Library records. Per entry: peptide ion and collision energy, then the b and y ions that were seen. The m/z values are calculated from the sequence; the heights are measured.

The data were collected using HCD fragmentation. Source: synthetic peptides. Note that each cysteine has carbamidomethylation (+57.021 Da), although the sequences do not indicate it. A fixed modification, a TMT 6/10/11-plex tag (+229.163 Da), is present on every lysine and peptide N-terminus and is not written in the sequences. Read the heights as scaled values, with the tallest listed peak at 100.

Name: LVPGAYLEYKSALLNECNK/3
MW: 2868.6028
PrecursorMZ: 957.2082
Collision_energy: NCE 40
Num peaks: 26
343.25 100 b(1)
376.28 21 y(1)
442.32 44 b(2)
490.32 7 y(2)
596.40 4 b(4)
650.35 11 y(3)
667.43 6 b(5)
779.39 7 y(4)
796.98 2 b(10)²⁺
817.97 1 y(10)²⁺
830.50 6 b(6)
840.49 3 b(11)²⁺
876.01 3 b(12)²⁺
893.43 10 y(5)
899.50 3 y(11)²⁺
932.55 1 b(13)²⁺
943.58 3 b(7)
964.02 1 y(12)²⁺
1006.52 8 y(6)
1020.56 1 y(13)²⁺
1072.62 4 b(8)
1119.60 4 y(7)
1190.64 4 y(8)
1214.65 4 y(17)²⁺
1277.67 6 y(9)
1634.93 1 y(10)

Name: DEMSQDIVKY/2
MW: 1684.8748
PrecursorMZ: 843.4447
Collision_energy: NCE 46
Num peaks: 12
182.08 1 y(1)
345.20 66 b(1)
474.24 79 b(2)
539.34 23 y(2)
605.28 32 b(3)
638.41 10 y(3)
692.31 20 b(4)
751.49 4 y(4)
820.37 13 b(5)
935.40 100 b(6)
1048.48 6 b(7)
1147.55 3 b(8)

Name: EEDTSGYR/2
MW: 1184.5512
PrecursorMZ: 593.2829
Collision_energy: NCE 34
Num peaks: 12
175.12 42 y(1)
359.21 12 b(1)
395.20 5 y(3)
488.26 8 b(2)
583.28 98 y(5)
603.28 100 b(3)
698.31 8 y(6)
704.33 7 b(4)
791.36 15 b(5)
827.35 12 y(7)
848.38 42 b(6)
1011.45 14 b(7)

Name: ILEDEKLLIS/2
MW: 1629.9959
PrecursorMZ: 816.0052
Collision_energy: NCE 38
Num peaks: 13
343.25 100 b(1)
445.30 2 y(4)
456.34 37 b(2)
585.38 30 b(3)
650.40 2 b(7)²⁺
700.41 58 b(4)
706.94 1 b(8)²⁺
802.56 19 y(5)
829.45 53 b(5)
931.60 22 y(6)
1046.63 13 y(7)
1175.67 13 y(8)
1288.76 22 y(9)

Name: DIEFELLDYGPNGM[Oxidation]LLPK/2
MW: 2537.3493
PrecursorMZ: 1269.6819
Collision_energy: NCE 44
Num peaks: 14
345.20 82 b(1)
376.28 27 y(1)
458.28 28 b(2)
473.33 100 y(2)
586.41 8 y(3)
587.32 74 b(3)
699.50 3 y(4)
734.39 38 b(4)
863.43 90 b(5)
976.52 33 b(6)
1089.60 12 b(7)
1204.63 35 b(8)
1367.69 3 b(9)
1424.71 2 b(10)